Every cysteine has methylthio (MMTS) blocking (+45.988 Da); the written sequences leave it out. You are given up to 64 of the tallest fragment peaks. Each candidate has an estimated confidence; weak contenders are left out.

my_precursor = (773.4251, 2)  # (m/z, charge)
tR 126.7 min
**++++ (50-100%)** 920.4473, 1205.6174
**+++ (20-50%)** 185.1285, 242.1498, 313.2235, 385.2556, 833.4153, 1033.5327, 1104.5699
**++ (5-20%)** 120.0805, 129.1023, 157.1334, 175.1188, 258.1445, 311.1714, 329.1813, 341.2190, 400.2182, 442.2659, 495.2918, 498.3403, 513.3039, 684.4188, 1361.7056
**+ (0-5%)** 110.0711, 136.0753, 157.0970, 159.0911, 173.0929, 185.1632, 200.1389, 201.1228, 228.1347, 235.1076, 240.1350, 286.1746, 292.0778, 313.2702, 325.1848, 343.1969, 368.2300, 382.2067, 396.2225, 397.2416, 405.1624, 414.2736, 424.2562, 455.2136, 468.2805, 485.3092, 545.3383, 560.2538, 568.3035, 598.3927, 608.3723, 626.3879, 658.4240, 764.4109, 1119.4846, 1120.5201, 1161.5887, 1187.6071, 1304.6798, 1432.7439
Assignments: 175.1188 y1; 385.2556 y3; 498.3403 y4; 684.4188 y5; 833.4153 y6; 920.4473 y7; 1033.5327 y8; 1104.5699 y9; 1205.6174 y10; 1304.6798 y11; 1361.7056 y12; 1432.7439 y13; 185.1285 b2; 242.1498 b3; 341.2190 b4; 442.2659 b5; 513.3039 b6; 626.3879 b7; 1161.5887 b11; 368.2300 y3-NH3; 1187.6071 y10-H2O; 424.2562 b5-H2O; 495.2918 b6-H2O; 608.3723 b7-H2O; 157.1334 a2; 313.2235 a4; 414.2736 a5; 485.3092 a6; 598.3927 a7; 764.4109 parent-H2O^2+; 129.1023 int(GV-CO); 157.0970 int(GV); 173.0929 int(TA); 201.1228 int(VT); 228.1347 int(AGV); 240.1350 int(GVT-H2O); 258.1445 int(GVT); 286.1746 int(TAL); 329.1813 int(AGVT); 159.0911 W immonium
Peptide matches:
1. LAGVTALSCWLPLR, good
PTMs: only the fixed ones
Mass error: +9.6 ppm
Explained intensity: 88%
Bonds covered: 12 of 13
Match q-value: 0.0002
Residues the ladder does not order: P12-L13

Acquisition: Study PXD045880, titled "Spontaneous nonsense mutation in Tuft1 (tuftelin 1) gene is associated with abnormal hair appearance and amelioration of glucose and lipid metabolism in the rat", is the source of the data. Taxonomy: Rattus norvegicus. Peptides were produced with trypsin as the protease. Fragmentation by HCD; spectra measured on Orbitrap Exploris 480.